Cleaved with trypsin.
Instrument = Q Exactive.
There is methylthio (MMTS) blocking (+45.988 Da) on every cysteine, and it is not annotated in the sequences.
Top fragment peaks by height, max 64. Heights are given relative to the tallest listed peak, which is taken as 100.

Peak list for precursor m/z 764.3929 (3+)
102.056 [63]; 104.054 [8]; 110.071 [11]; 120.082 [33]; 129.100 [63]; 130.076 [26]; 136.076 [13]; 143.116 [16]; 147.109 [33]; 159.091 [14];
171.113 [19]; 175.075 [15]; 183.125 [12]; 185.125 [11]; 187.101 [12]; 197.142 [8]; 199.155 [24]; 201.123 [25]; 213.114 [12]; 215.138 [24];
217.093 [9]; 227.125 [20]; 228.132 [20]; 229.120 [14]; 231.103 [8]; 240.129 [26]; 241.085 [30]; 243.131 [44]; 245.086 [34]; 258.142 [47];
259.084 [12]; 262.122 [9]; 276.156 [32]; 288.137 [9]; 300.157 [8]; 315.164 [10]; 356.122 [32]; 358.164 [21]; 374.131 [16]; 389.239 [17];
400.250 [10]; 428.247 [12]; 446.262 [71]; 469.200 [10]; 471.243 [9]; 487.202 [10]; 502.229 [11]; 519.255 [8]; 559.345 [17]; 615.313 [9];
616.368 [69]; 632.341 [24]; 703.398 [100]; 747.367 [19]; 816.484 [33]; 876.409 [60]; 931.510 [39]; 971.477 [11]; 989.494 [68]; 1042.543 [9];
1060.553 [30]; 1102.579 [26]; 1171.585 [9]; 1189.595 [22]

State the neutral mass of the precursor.
By the relation M = (m/z − 1.00728) × 3, M is 2290.157 Da.

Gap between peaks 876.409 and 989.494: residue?
Delta = 113.085; match: leucine or isoleucine (L/I) (residue mass 113.084).

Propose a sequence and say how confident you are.
KEFNIDELLEEDLSGLGLEK, confident

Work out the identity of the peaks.
276.156 is y2 +EK, 389.239 is y3 +L, 446.262 is y4 +G, 559.345 is y5 +L, 616.368 is y6 +G, 703.398 is y7 +S, 816.484 is y8 +L, 931.510 is y9 +D, 1060.553 is y10 +E, 1189.595 is y11 +E, 258.142 is b2 +KE, 519.255 is b4 +FN, 632.341 is b5 +I, 747.367 is b6 +D, 876.409 is b7 +E, 989.494 is b8 +L, 1102.579 is b9 +L, 428.247 is y4-H2O, 1042.543 is y10-H2O, 1171.585 is y11-H2O, 502.229 is b4-NH3, 615.313 is b5-NH3, 971.477 is b8-H2O, 143.116 is internal-GL-CO, 171.113 is internal-GL, 201.123 is internal-LS, 229.120 is internal-ID, 300.157 is internal-GLE, 315.164 is internal-SGLG, 471.243 is internal-IDEL, 487.202 is internal-LEED, 102.056 is imm E, 120.082 is imm F

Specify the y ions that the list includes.
y2, y3, y4, y5, y6, y7, y8, y9, y10 and y11.

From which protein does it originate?
Patellin-3 (KY290_007824, A0ABQ7W8K1), residues 319 to 338.

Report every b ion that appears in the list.
b2, b4, b5, b6, b7, b8 and b9.